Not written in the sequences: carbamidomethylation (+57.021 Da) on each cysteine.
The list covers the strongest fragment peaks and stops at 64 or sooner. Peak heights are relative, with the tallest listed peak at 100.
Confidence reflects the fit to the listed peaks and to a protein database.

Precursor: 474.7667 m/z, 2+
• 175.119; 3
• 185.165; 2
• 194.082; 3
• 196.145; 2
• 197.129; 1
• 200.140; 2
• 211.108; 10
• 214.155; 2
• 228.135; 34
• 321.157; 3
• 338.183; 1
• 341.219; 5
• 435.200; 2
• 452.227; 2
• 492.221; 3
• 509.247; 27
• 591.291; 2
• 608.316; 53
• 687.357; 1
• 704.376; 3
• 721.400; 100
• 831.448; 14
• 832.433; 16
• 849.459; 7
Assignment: VQIVGNYR 99%
Modified residues: none; Monoisotopic mass: 947.5189 Da; Precursor error: -0.0 ppm; Intensity explained: 92%; Cleavages seen: 7 of 7; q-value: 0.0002; Order taken from the database: none
Peak labels: 175.119: y1 | 200.140: a2 | 211.108: b2-NH3 | 228.135: b2 | 321.157: y2-NH3 | 338.183: y2 | 341.219: b3 | 435.200: y3-NH3 | 452.227: y3 | 492.221: y4-NH3 | 509.247: y4 | 591.291: y5-NH3 | 608.316: y5 | 704.376: y6-NH3 | 721.400: y6 | 832.433: y7-NH3 | 849.459: y7

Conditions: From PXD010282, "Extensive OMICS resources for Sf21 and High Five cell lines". Species listed for the study: Spodoptera frugiperda and Trichoplusia ni. The sample: strain: High Five; material: cells; extract: tryptic peptides, high pH reversed-phase prefractionated; method: MaxQuant Andromeda peak list, HCD FTMS. The peptides result from digestion with trypsin. Processing: isotope clusters collapsed and converted to charge 1; other peaks left as measured.